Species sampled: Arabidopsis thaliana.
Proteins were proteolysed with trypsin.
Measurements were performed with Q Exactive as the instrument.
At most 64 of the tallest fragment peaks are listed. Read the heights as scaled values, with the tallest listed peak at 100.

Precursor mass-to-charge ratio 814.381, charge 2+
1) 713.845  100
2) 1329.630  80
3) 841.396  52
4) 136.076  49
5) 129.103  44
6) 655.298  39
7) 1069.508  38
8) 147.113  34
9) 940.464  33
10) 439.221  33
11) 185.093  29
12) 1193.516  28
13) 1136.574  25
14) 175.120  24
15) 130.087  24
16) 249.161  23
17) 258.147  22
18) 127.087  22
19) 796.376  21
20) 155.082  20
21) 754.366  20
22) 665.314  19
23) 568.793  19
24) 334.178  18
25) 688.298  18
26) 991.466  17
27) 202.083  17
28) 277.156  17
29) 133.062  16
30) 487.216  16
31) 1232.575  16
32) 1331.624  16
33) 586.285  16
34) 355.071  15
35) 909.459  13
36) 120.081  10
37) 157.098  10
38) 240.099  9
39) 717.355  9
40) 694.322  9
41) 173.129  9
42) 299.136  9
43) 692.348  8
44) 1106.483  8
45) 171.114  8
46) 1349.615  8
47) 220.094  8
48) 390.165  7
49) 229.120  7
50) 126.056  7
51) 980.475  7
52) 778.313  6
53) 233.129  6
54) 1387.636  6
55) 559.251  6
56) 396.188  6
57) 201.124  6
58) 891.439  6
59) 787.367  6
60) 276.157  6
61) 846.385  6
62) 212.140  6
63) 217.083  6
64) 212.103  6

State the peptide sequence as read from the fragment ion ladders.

Precursor neutral mass is 1626.747 Da (m/z 814.381, charge state 2+).

y series, C-terminal residue first, counted from water plus a proton (19.018):
y1 147.113: +128.095 = K
y2 276.157: +129.044 = E
y3 439.221: +163.064 = Y
y5 655.298: +216.077 = tentatively D + T, or E + S, order unknown
y6 754.366: +99.068 = V
y7 841.396: +87.030 = S
y8 940.464: +99.068 = V
y9 1069.508: +129.044 = E
y10 1232.575: +163.067 = Y
y11 1329.630: +97.055 = P
How far from the last y ion to MH+? 298.12 = a gap, left open

Take a proton (1.007) as the start and read the b series from the N-terminus:
b(n) 202.083: +201.076 = tentatively N + S, order unknown
b(n) 299.136: +97.053 = P
b(n) 396.188: +97.052 = P
b(n) 559.251: +163.063 = Y
b(n) 688.298: +129.047 = E
b(n) 787.367: +99.069 = V

From these steps alone: <gap 201.076>PPYEVSV<gap 216.077>YEK.

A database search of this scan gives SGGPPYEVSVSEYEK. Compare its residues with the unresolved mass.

The gap of 201.076 is SGG, calculated 201.075.
The gap of 216.077 is SE, calculated 216.075.
Whole peptide: calculated 1626.741 Da, measured 1626.747.

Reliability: 99%
Interpreted peaks:
int(GP-CO): 127.087
y1-H2O: 129.103
y1-NH3: 130.087
Y immonium: 136.076
y1: 147.113
int(GP): 155.082
int(EV-CO): 201.124
b3: 202.083
int(GGP): 212.103
int(SE): 217.083
int(EV): 229.120
y2-H2O: 258.147
y2: 276.157
b4: 299.136
int(PYE): 390.165
b5: 396.188
y3: 439.221
b6: 559.251
y5: 655.298
y11²⁺: 665.314
b7: 688.298
y12²⁺: 713.845
y6: 754.366
b8: 787.367
y7: 841.396
y8: 940.464
y9: 1069.508
y10: 1232.575
y11: 1329.630